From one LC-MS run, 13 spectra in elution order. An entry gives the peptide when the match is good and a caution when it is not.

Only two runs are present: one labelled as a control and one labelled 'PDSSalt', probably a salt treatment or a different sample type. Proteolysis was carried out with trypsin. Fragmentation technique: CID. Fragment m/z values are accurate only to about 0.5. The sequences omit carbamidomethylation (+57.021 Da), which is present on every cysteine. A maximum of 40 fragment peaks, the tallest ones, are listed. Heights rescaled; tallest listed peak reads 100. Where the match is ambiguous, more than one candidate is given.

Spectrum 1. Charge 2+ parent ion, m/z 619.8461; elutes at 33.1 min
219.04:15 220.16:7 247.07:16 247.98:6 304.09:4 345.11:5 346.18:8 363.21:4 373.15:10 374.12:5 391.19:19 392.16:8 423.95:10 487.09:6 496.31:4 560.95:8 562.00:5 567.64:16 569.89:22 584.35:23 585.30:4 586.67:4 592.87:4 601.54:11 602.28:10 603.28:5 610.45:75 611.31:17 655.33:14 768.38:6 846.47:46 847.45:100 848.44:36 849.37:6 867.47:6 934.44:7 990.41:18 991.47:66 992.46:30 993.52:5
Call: NGTVVLAPTNPR
Reliability: 0.90
Formula: C53H91N17O17
Share of listed intensity explained: 19%
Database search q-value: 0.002
Fragment annotation: 584.35 [b6 or y5], 610.45 [parent-H2O++], 655.33 [y6 or b7], 768.38 [y7], 867.47 [y8]

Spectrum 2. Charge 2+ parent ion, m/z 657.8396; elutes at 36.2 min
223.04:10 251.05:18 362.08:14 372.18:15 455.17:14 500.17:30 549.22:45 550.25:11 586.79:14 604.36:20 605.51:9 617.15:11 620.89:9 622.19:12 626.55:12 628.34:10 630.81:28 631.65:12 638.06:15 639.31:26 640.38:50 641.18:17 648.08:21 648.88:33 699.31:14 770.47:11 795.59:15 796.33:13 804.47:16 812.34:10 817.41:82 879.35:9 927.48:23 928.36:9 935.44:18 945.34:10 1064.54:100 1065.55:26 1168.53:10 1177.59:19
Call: HIEMTVSELQK
Reliability: 0.99
Formula: C56H95N15O19S
Share of listed intensity explained: 37%
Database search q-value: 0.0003
Fragment annotation: 223.04 [a2], 251.05 [b2], 604.36 [y5], 605.51 [y5 iso1], 648.88 [parent-H2O++], 804.47 [y7], 927.48 [b8], 928.36 [b8 iso1], 935.44 [y8], 1064.54 [y9], 1065.55 [y9 iso1], 1168.53 [b10], 1177.59 [y10]

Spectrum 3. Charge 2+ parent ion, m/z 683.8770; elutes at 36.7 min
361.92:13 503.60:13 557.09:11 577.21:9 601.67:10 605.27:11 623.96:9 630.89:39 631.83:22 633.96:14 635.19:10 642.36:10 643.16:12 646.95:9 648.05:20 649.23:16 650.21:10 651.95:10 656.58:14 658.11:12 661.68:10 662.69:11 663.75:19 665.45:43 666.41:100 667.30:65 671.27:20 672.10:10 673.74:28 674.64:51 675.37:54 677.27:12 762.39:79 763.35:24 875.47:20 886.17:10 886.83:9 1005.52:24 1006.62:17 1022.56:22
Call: SSAVFIPHGPGAVK
Reliability: 0.90
Formula: C63H99N17O17
Share of listed intensity explained: 33%
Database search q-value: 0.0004
Fragment annotation: 577.21 [a6], 605.27 [b6], 665.45 [y7], 674.64 [parent-H2O++], 762.39 [y8], 763.35 [y8 iso1], 875.47 [y9], 1005.52 [y10-NH3], 1006.62 [y10-NH3 iso1], 1022.56 [y10]

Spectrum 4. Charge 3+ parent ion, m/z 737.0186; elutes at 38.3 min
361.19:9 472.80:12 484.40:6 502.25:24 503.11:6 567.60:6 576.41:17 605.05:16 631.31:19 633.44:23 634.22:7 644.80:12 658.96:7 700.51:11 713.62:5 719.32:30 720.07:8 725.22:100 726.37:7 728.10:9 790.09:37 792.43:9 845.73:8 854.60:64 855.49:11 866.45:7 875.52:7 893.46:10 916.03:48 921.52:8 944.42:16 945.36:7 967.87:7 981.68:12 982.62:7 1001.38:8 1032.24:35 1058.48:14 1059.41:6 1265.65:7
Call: QVANATNDTAGDGTTCATVLTK
Reliability: 0.60
Fragment annotation: 361.19 [y3], 484.40 [b5], 658.96 [b14++], 700.51 [b15-H2O++], 792.43 [y7], 854.60 [y17-H2O++], 866.45 [b18-H2O++], 893.46 [y8], 916.03 [b19-H2O++], 981.68 [b20++], 1032.24 [b21++]

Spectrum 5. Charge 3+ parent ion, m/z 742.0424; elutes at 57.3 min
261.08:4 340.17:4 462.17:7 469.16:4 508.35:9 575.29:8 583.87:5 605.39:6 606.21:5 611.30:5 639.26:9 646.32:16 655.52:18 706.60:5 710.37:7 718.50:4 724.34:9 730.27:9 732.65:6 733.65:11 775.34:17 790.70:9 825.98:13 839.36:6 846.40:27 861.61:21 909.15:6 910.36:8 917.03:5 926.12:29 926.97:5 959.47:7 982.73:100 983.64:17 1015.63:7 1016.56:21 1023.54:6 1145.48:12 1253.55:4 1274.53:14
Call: FIIEAANHPTDPEADEILTK
Reliability: 0.90
Formula: C99H154N24O34
Share of listed intensity explained: 50%
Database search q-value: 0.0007
Fragment annotation: 261.08 [b2], 508.35 [y9++], 605.39 [b11++], 655.52 [y18+++], 724.34 [y13-H2O++], 733.65 [y13++], 790.70 [y14++], 825.98 [y15++], 861.61 [y16++], 917.03 [y17-H2O++], 926.12 [y17++], 982.73 [y18++], 1015.63 [y9]

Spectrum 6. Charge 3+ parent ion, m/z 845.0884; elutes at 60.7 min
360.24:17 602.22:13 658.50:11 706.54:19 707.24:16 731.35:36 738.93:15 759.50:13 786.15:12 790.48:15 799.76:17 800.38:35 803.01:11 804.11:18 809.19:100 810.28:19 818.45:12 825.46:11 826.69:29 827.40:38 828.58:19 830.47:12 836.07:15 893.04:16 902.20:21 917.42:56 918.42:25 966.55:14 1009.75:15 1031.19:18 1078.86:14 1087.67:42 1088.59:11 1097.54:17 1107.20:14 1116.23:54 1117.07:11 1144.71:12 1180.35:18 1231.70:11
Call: LSRPNVDELGYADSVSVEEIGGAR
Reliability: 0.99
Formula: C107H173N31O40
Share of listed intensity explained: 62%
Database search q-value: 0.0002
Fragment annotation: 360.24 [y4], 602.22 [y6], 658.50 [b12++], 731.35 [y7], 759.50 [b14++], 800.38 [b15-H2O++ or b15-NH3++], 803.01 [y16-H2O++], 809.19 [b15++], 830.47 [y8], 893.04 [b17-H2O++], 902.20 [b17++], 917.42 [y9], 918.42 [y9 iso1], 966.55 [b18++], 1031.19 [b19++], 1087.67 [b20++], 1107.20 [b21-H2O++], 1116.23 [b21++], 1144.71 [b22++], 1180.35 [b23++]

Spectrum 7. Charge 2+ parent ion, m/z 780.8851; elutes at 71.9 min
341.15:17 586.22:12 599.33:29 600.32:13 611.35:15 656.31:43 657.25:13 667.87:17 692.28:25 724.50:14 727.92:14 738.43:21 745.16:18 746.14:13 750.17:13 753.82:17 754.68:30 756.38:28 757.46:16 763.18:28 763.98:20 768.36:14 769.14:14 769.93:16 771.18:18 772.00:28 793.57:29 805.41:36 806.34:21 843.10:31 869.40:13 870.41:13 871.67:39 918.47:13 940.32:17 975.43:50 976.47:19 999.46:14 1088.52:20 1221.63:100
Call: EDDIIGILDTDDVK
Reliability: 0.75
Other possibilities: EDDIIGILESDDVK (prob. 0.15)
Fragment annotation (top candidate): 586.22 [b5], 692.28 [y6], 738.43 [b7-H2O], 756.38 [b7], 757.46 [b7 iso1], 772.00 [parent-H2O++], 805.41 [y7], 806.34 [y7 iso1], 869.40 [b8], 918.47 [y8], 975.43 [y9], 976.47 [y9 iso1], 1088.52 [y10]

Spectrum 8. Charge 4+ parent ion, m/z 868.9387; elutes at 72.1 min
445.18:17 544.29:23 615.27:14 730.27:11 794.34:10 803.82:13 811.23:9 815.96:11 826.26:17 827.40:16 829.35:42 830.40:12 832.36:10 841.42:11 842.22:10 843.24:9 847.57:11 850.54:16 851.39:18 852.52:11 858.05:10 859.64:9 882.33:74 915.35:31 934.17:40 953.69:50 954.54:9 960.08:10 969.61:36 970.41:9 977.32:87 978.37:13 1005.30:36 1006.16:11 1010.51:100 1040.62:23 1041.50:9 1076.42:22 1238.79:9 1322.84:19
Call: (+42.01)-STDVVADVPAPEVAAAADPVVETTAEPAAGDAKPAK
Reliability: 0.90
Formula: C150H242N38O56
Share of listed intensity explained: 74%
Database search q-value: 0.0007
Fragment annotation: 445.18 [b4], 544.29 [b5], 615.27 [b6], 730.27 [b7], 826.26 [y26+++], 829.35 [b8], 830.40 [b8 iso1], 882.33 [y28+++], 915.35 [y29+++], 934.17 [y19++], 953.69 [y30+++], 969.61 [y20++], 977.32 [y31+++], 1005.30 [y21++], 1010.51 [y32+++], 1040.62 [y22++], 1076.42 [b11-H2O or y23++], 1238.79 [y26++], 1322.84 [y28++]

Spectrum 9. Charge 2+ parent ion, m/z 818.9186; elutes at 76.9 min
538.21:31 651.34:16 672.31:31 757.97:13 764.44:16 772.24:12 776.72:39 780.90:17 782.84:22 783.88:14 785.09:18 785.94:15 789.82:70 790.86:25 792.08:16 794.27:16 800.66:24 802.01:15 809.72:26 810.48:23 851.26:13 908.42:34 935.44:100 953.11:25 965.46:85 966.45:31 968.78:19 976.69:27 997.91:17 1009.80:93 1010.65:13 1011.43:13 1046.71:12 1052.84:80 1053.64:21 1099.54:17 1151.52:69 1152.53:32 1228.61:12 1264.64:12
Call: GDSLLWGGSLIEYAR
Reliability: 0.99
Formula: C74H113N19O23
Share of listed intensity explained: 35%
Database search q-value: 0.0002
Fragment annotation: 538.21 [y4], 651.34 [y5], 672.31 [b6], 764.44 [y6], 809.72 [parent-H2O++], 908.42 [y8], 965.46 [y9], 966.45 [y9 iso1], 1099.54 [b11], 1151.52 [y10], 1152.53 [y10 iso1], 1228.61 [b12], 1264.64 [y11]

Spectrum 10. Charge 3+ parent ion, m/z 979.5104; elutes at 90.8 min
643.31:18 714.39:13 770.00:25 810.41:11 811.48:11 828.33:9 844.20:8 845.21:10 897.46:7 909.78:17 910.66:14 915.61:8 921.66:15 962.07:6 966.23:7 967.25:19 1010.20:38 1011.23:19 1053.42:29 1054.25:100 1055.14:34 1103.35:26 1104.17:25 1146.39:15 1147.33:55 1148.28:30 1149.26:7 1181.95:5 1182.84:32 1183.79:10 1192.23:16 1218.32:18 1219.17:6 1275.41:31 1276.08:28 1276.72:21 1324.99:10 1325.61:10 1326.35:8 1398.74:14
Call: DIIVISGGPWFNVPQGNLDSLAPAAQEK
Reliability: 0.60
Fragment annotation: 643.31 [y6], 714.39 [y7], 770.00 [y15++], 810.41 [y8-NH3 or y16-H2O++], 897.46 [y9-NH3], 1103.35 [b21-H2O++], 1147.33 [b22++], 1192.23 [y23++], 1398.74 [b13]

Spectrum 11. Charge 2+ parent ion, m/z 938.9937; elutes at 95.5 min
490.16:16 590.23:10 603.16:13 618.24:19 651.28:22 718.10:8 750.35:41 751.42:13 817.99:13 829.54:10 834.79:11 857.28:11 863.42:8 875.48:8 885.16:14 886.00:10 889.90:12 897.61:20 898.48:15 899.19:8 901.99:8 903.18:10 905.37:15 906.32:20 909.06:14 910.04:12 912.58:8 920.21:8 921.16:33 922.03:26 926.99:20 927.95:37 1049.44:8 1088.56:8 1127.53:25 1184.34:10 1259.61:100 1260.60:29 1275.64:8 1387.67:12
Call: ELFDLPLDAIFINSNR
Reliability: 0.90
Formula: C86H133N21O26
Share of listed intensity explained: 44%
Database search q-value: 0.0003
Fragment annotation: 490.16 [y4], 590.23 [a5], 603.16 [y5], 618.24 [b5], 750.35 [y6], 751.42 [y6 iso1], 817.99 [y14++], 863.42 [y7], 1049.44 [y9], 1127.53 [b10], 1259.61 [y11], 1260.60 [y11 iso1], 1387.67 [b12]

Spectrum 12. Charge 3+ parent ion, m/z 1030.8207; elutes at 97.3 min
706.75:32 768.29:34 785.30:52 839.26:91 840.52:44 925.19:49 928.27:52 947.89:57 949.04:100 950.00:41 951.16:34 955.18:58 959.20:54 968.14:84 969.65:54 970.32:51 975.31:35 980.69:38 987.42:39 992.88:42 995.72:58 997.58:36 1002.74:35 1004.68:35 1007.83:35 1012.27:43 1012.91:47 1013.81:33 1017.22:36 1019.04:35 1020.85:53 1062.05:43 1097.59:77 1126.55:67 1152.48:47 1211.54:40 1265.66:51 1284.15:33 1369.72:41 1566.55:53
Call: KIEDAIDQAIQWLDGNQLAEADEFDDK
Reliability: 0.90
Formula: C134H204N34O50
Share of listed intensity explained: 34%
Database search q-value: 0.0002
Fragment annotation: 768.29 [y6], 785.30 [b7], 839.26 [y7], 840.52 [y15++], 970.32 [b17++], 997.58 [y17++], 1062.05 [b19++], 1097.59 [b10], 1126.55 [b20++], 1152.48 [y10], 1211.54 [y21++], 1284.15 [b23++], 1566.55 [y14]

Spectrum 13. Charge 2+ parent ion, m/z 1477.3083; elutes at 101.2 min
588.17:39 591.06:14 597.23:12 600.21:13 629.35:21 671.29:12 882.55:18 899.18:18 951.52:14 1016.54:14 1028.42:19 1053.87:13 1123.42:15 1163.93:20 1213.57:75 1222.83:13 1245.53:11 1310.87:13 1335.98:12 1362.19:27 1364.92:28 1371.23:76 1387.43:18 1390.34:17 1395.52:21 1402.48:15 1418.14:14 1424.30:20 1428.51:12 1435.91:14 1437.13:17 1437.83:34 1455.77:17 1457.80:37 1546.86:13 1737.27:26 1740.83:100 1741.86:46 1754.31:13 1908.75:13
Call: IVPVDIYVPGCPPTAEALLYGVLQLQK
Reliability: 0.90
Formula: C138H221N31O38S
Share of listed intensity explained: 41%
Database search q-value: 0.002
Fragment annotation: 629.35 [y5], 1028.42 [y19++], 1213.57 [b11], 1245.53 [y11], 1362.19 [y25-H2O++], 1371.23 [y25++], 1546.86 [y14], 1740.83 [y16], 1741.86 [y16 iso1]